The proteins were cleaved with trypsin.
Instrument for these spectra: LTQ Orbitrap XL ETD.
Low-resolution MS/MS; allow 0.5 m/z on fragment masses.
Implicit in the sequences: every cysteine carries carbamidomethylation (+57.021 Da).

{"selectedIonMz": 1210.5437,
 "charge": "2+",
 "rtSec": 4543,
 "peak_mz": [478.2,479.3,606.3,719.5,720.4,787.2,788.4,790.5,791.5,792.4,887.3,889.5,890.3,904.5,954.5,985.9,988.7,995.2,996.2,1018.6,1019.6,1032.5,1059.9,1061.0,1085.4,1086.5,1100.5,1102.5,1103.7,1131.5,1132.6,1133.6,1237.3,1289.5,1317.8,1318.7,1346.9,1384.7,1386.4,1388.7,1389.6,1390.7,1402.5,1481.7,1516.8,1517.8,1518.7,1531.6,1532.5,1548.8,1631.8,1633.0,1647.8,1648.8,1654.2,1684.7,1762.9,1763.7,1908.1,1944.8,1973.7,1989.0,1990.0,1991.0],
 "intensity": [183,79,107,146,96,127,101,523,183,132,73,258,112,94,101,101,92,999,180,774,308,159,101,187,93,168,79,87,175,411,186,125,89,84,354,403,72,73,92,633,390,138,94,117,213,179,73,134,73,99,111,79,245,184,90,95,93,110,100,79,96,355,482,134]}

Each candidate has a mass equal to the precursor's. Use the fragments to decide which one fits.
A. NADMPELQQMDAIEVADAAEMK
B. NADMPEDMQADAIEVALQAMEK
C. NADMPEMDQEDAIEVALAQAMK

Result: B, NADMPEDMQADAIEVALQAMEK.

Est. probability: 0.99
Explained peaks:
478.2,y_4
606.3,y_5
719.5,y_6
790.5,y_7
889.5,y_8
1018.6,y_9
1131.5,y_10
1317.8,y_12
1388.7,y_13
1516.8,y_14
1647.8,y_15
1762.9,y_16
1989.0,y_18
995.2,y_18²⁺
904.5,b_8
1032.5,b_9
1289.5,b_12
1402.5,b_13
1531.6,b_14
887.3,b_8-NH3
1085.4,b_10-H2O
1086.5,b_10-NH3
1384.7,b_13-H2O
1684.7,b_16-NH3
479.3,y_4 iso1
791.5,y_7 iso1
890.3,y_8 iso1
1019.6,y_9 iso1
1132.6,y_10 iso1
1389.6,y_13 iso1
1517.8,y_14 iso1
1532.5,b_14 iso1
1648.8,y_15 iso1
1763.7,y_16 iso1
1990.0,y_18 iso1